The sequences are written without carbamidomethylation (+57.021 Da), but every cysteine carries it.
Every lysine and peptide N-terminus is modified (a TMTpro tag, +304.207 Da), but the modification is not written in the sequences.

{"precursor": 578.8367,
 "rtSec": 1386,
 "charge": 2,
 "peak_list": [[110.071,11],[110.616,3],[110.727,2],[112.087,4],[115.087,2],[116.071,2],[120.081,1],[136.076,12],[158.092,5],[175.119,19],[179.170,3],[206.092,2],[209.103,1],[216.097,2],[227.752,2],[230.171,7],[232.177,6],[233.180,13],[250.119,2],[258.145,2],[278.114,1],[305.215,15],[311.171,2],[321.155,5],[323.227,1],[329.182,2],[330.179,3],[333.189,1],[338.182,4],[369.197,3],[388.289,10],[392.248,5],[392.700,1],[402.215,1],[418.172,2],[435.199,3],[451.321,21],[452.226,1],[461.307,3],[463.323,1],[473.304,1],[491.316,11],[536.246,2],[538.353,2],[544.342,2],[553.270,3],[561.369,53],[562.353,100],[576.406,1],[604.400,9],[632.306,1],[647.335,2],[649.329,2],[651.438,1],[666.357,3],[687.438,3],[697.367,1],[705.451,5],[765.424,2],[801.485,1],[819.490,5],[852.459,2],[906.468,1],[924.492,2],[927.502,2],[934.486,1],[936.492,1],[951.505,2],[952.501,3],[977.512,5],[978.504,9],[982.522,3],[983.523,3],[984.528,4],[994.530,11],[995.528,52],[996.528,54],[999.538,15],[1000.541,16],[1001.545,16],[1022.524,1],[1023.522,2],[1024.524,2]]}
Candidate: SVLTNYR (secure)
Mods: only the fixed ones | Formula: C45[13C]7H86N12[15N]2O15 | Theoretical neutral mass: 1155.6573 Da | Share of listed intensity explained: 20% | Cleavages seen: 6 of 6 | From protein: Nucleotide sugar transporter SLC35D1 (SLC35D1, Q9NTN3) | Protein positions: 62-68 | Order not shown by the fragments: none
Interpreted peaks: y1 = 175.12, y2 = 338.18, y3 = 452.23, y4 = 553.27, y5 = 666.36, y6 = 765.42, b1 = 392.25, b2 = 491.32, b3 = 604.40, b4 = 705.45, b5 = 819.49, y1-NH3 = 158.09, y2-NH3 = 321.16, y3-NH3 = 435.20, y4-NH3 = 536.25, y5-NH3 = 649.33, b2-H2O = 473.30, b4-H2O = 687.44, b5-H2O = 801.49, a2 = 463.32, a3 = 576.41, imm. R-NH3 = 112.09, imm. Y = 136.08, cleaved tag = 305.22

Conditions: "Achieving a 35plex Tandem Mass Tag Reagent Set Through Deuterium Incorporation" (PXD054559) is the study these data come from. The sample was sourced from Homo sapiens. Sample details: material: cells. Digestion: trypsin. Note that fragmentation was by HCD.